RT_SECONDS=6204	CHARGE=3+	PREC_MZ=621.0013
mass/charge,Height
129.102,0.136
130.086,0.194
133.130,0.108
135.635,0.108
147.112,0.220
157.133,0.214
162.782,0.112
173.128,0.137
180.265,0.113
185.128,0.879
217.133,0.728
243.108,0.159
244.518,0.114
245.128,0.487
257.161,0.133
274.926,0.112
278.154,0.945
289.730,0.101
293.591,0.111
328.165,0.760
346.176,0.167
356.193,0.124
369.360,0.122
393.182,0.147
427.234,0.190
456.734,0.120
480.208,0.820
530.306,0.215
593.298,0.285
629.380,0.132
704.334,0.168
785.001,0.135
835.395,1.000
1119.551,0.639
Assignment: LAIPFTVGGGINQLSDMK
Estimated confidence: 0.90
Formula: C83H137N21O25S; Intensity explained: 80%; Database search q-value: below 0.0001; Order taken from the database: L1-A2, I3-V7, G8-I11, N12-Q13
Annotated peaks:
- y1-H2O, 129.102
- y1-NH3, 130.086
- y1, 147.112
- a2, 157.133
- b2, 185.128
- PF-CO internal, 217.133
- NQ internal, 243.108
- PF internal, 245.128
- y2, 278.154
- PFT-H2O internal, 328.165
- PFT internal, 346.176
- INQ internal, 356.193
- y3, 393.182
- y4, 480.208
- y5, 593.298
- y6-NH3, 704.334
- y7, 835.395
- y11, 1119.551

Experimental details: Species in the dataset: Escherichia coli and Bacillus subtilis subsp. subtilis 6051-HGW. Sample conditions: strain: ATCC 6051; material: cells; medium: Bacillus minimal medium with glucose; treatment: glucose-2-13C labeling; dose: 0% 13C2 glucose (natural abundance). The protease here was trypsin. Instrument used: Q Exactive Plus. Fragmentation used: HCD.